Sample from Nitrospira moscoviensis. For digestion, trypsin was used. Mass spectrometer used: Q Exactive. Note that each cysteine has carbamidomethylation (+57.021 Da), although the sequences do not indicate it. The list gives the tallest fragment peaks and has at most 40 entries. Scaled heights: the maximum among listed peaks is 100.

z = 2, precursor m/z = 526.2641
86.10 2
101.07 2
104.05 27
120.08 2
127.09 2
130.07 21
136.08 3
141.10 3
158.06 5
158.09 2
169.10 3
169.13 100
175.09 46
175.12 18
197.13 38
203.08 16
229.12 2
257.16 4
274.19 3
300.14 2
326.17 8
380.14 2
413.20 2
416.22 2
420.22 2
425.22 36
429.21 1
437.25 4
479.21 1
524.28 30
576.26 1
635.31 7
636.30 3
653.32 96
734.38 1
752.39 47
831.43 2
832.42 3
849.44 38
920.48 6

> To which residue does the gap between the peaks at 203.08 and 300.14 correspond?
A gap of 97.06 fits proline (P), residue mass 97.05.

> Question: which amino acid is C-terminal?
R = arginine.

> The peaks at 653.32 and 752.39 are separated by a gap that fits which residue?
Difference 99.07, in line with valine (V) (residue mass 99.07).

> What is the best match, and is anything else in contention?
1) MAPVESYVR: 0.99

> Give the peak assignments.
104.05: immonium M | 136.08: immonium Y | 141.10: internal-AP-CO | 158.09: y1-NH3 | 169.10: internal-AP | 169.13: internal-PV-CO | 175.09: a2 | 175.12: y1 | 197.13: internal-PV | 203.08: b2 | 229.12: internal-VE | 257.16: y2-NH3 | 274.19: y2 | 300.14: b3 | 326.17: internal-PVE | 380.14: internal-ESY | 413.20: internal-PVES | 416.22: y7-H2O++ | 420.22: y3-NH3 | 425.22: y7++ | 437.25: y3 | 479.21: internal-VESY | 524.28: y4 | 576.26: internal-PVESY | 635.31: y5-H2O | 653.32: y5 | 734.38: y6-H2O | 752.39: y6 | 831.43: y7-H2O | 832.42: y7-NH3 | 849.44: y7 | 920.48: y8

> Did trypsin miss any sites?
There are none.

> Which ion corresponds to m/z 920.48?
m/z 920.48 represents y8, namely the last 8 residues (APVESYVR), charge 1+.

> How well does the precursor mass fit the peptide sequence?
The mass error is -3.0 ppm, as the calculated m/z is 526.2657.